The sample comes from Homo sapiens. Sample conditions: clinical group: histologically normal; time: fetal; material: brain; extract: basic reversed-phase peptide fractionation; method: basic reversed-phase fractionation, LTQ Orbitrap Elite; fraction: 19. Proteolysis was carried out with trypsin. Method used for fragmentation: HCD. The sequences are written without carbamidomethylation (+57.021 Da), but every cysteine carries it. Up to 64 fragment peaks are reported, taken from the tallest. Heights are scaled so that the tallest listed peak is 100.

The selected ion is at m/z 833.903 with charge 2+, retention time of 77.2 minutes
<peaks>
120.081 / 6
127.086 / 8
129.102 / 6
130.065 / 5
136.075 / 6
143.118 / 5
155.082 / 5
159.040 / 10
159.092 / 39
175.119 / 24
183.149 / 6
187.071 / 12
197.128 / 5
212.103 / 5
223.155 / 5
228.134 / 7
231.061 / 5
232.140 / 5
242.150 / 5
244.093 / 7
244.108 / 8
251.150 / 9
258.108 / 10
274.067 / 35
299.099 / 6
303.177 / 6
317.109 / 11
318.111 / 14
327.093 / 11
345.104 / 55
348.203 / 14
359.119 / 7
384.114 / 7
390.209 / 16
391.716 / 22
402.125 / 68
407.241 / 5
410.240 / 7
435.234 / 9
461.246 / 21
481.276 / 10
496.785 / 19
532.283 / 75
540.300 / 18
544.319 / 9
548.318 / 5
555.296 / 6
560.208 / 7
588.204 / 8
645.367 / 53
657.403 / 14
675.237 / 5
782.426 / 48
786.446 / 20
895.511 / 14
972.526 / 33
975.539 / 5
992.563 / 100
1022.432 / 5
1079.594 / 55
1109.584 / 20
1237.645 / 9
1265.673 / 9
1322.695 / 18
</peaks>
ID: (+43.01)-DDAGWSPLHIAASAGR (99%)
Mods: carbamylation on the N-terminus
Chemical formula: C71H107N23O24
Protein: 26S proteasome non-ATPase regulatory subunit 10 (PSMD10, O75832)
Location: 70-85
Measured neutral mass: 1665.791 Da
Residues whose order the peaks leave open: none
Fragment annotation:
<peaks>
120.081 / 6 ?
127.086 / 8 ?
129.102 / 6 ?
130.065 / 5 ?
136.075 / 6 ?
143.118 / 5 ?
155.082 / 5 ?
159.040 / 10 b1
159.092 / 39 immonium W
175.119 / 24 y1
183.149 / 6 ?
187.071 / 12 int. DA
197.128 / 5 ?
212.103 / 5 ?
223.155 / 5 int. LH-CO
228.134 / 7 ?
231.061 / 5 ?
232.140 / 5 y2
242.150 / 5 ?
244.093 / 7 int. DAG
244.108 / 8 int. GW
251.150 / 9 int. LH
258.108 / 10 ?
274.067 / 35 b2
299.099 / 6 ?
303.177 / 6 y3
317.109 / 11 a3
318.111 / 14 ?
327.093 / 11 b3-H2O
345.104 / 55 b3
348.203 / 14 int. PLH
359.119 / 7 ?
384.114 / 7 b4-H2O
390.209 / 16 y4
391.716 / 22 y8²⁺
402.125 / 68 b4
407.241 / 5 ?
410.240 / 7 ?
435.234 / 9 int. SPLH
461.246 / 21 y5
481.276 / 10 ?
496.785 / 19 y10²⁺
532.283 / 75 y6
540.300 / 18 y11²⁺
544.319 / 9 ?
548.318 / 5 ?
555.296 / 6 ?
560.208 / 7 a5
588.204 / 8 b5
645.367 / 53 y7
657.403 / 14 ?
675.237 / 5 b6
782.426 / 48 y8
786.446 / 20 ?
895.511 / 14 y9
972.526 / 33 ?
975.539 / 5 y10-NH3
992.563 / 100 y10
1022.432 / 5 b9
1079.594 / 55 y11
1109.584 / 20 ?
1237.645 / 9 ?
1265.673 / 9 y12
1322.695 / 18 y13
</peaks>